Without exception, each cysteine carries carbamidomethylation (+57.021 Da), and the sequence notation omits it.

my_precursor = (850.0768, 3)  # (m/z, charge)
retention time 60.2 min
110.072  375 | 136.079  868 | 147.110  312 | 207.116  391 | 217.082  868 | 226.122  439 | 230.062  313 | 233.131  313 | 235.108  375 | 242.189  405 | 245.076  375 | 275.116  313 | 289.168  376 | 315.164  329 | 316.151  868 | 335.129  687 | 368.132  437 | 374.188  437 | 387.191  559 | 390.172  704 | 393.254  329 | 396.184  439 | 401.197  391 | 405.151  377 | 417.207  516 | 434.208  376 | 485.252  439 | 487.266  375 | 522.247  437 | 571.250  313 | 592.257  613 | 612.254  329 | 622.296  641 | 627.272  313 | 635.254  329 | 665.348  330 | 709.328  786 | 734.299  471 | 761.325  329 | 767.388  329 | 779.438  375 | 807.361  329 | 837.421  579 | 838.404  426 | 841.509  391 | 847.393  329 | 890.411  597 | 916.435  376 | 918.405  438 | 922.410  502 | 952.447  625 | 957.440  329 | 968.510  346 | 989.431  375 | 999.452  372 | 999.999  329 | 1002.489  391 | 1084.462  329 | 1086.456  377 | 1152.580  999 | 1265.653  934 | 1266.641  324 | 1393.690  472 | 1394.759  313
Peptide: TDVAYPAGFM[+15.9949]DVISIDKSGENFR, 90%
Calculated mass: 2547.1952 Da | Precursor mass error: +5.3 ppm | Protein: 40S ribosomal protein S4 (Rps4l, Q3V1Z5) | Taxon: Mus musculus | Order not fixed by the main ion series: T1-D2, P6-V12, S14-I15, G19-R23
Explained peaks: 622.296 (y5), 709.328 (y6), 837.421 (y7), 952.447 (y8), 1152.580 (y10), 1265.653 (y11), 999.999 (y18(2+)), 217.082 (b2), 316.151 (b3), 387.191 (b4), 635.254 (internal PAGFM[+15.9949]D), 136.079 (immonium Y)

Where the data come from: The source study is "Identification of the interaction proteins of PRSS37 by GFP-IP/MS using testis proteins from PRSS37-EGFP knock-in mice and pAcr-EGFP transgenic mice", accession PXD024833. Sample: Mus musculus. Sample conditions: material: testis; genotype: pAcr-EGFP transgenic; extract: anti-GFP immunoprecipitation. Protein digestion was performed with trypsin. Data were collected on TripleTOF 5600.